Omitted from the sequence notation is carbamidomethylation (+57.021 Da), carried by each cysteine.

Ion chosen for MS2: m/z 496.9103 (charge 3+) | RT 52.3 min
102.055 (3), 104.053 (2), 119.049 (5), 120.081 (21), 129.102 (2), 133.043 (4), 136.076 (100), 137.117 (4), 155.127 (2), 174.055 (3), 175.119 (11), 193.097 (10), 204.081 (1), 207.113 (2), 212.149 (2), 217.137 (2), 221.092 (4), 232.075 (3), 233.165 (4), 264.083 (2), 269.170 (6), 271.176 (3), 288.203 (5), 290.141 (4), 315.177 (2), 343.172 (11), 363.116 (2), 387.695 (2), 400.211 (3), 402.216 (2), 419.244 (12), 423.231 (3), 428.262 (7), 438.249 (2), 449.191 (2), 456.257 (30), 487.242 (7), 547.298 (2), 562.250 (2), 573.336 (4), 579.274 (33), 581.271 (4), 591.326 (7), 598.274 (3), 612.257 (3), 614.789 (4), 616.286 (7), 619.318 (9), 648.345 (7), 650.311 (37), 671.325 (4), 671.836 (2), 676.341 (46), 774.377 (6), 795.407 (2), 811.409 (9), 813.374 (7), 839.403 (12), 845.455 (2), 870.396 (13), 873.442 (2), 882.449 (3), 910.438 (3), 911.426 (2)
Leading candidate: RGELYGYACMIR
Certainty: 0.99
Bond coverage: 9 of 11
Source protein: Schlafen family member 11 (SLFN11, Q7Z7L1)
Residues the ladder does not order: R1-E3
Labelled peaks:
* 102.055 = Imm-E
* 104.053 = Imm-M
* 133.043 = Imm-C(cam)
* 136.076 = Imm-Y
* 175.119 = y1
* 193.097 = int(YG-28)
* 204.081 = int(AC-28)
* 221.092 = int(YG)
* 232.075 = int(AC)
* 271.176 = y2-17
* 288.203 = y2
* 290.141 = y4^2
* 315.177 = a3
* 343.172 = b3
* 363.116 = int(ACM)
* 402.216 = y3-17
* 419.244 = y3
* 428.262 = a4
* 438.249 = b4-18
* 456.257 = b4
* 562.250 = y4-17
* 579.274 = y4
* 591.326 = a5
* 619.318 = b5
* 648.345 = a6
* 650.311 = y5
* 676.341 = b6
* 811.409 = a7
* 813.374 = y6
* 839.403 = b7
* 870.396 = y7
* 882.449 = a8
* 910.438 = b8

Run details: Biological source: Homo sapiens. Sample details: extract: whole proteome; method: triplex SILAC (light/medium/heavy), basic reversed-phase fractionation, Q Exactive; silac mix: light DMSO, medium lenalidomide 1 uM, heavy lenalidomide 10 uM; fraction: 09. Digest: trypsin. The fragments were produced by HCD.